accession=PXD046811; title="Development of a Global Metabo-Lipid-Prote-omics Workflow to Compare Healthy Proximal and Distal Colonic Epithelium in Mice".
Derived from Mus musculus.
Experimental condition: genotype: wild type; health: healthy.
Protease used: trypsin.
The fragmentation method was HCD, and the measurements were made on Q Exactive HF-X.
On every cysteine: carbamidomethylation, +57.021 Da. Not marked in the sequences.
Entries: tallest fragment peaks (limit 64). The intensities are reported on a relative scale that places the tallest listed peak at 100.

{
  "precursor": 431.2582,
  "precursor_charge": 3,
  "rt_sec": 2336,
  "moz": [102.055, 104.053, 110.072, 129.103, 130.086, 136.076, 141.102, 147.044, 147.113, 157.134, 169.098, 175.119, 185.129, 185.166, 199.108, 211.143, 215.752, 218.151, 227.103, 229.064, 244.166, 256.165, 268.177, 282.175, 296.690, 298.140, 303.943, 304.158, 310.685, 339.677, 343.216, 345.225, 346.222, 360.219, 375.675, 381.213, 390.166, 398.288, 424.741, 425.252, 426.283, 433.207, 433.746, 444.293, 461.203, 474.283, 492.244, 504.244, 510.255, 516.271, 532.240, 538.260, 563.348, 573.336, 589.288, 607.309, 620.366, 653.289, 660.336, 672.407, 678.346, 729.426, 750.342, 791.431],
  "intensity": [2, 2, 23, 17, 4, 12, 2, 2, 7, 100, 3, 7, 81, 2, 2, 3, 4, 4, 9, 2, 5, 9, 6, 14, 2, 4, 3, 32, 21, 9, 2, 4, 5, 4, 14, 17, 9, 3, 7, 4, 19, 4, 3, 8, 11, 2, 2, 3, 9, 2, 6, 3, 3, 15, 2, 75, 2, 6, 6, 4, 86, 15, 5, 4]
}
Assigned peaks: 102.055 imm(E), 110.072 imm(H), 175.119 y1, 282.175 b5++, 310.685 b6++, 345.225 y3, 360.219 b7++, 398.288 a4, 424.741 b8++, 425.252 parent-H2O+++, 426.283 b4, 433.746 y8++, 444.293 y4, 573.336 y5, 620.366 b6, 672.407 y6, 729.426 y7
Rank 1: RVVAHGVEVAVR
Confidence in the match: near certain
Other candidates: n/a
Mods: none | Formula: C56H98N20O15 | Calculated mass: 1290.7521 Da | Precursor error: +0.6 ppm | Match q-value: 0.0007 | Protein's organism: Mus musculus | Termini: one end was not made by the enzyme